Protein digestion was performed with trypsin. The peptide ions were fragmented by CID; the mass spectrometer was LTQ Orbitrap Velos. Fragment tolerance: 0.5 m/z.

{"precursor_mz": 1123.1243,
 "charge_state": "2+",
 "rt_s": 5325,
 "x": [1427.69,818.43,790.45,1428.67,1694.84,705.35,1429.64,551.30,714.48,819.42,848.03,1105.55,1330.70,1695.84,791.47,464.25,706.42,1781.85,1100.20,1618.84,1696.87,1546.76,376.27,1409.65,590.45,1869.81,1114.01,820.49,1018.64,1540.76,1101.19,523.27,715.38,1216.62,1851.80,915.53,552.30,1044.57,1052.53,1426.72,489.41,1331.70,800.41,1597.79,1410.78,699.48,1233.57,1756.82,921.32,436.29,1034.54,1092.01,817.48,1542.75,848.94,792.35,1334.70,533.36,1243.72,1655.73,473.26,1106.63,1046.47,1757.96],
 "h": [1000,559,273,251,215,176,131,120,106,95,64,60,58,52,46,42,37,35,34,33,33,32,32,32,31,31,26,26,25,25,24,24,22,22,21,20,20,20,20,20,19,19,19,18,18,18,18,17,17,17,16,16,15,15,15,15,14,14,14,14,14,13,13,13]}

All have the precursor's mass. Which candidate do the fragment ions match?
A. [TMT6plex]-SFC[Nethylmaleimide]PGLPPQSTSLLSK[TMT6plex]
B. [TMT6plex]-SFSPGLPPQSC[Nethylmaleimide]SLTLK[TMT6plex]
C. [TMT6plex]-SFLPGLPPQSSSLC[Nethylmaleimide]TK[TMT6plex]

[TMT6plex]-SFSPGLPPQSC[Nethylmaleimide]SLTLK[TMT6plex], candidate B.

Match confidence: 0.99
Peak labels: y1 = 376.27 | y3 = 590.45 | y6 = 1018.64 | y7 = 1105.55 | y9 = 1330.70 | y10 = 1427.69 | y10^2 = 714.48 | y11 = 1540.76 | y13 = 1694.84 | y13^2 = 848.03 | y14 = 1781.85 | b2 = 464.25 | b3 = 551.30 | b5 = 705.35 | b6 = 818.43 | b7 = 915.53 | b12 = 1542.75 | b14 = 1756.82 | b15 = 1869.81 | y8-NH3 = 1216.62 | y10-H2O = 1409.65 | b6-H2O = 800.41 | b15-H2O = 1851.80 | a2 = 436.29 | a3 = 523.27 | y5 or a6 = 790.45 | p-H2O^2 = 1114.01 | b3 M+1 = 552.30 | b5 M+1 = 706.42 | b6 M+1 = 819.42 | y7 M+1 = 1106.63 | y9 M+1 = 1331.70 | y10 M+1 = 1428.67 | y13 M+1 = 1695.84 | b14 M+1 = 1757.96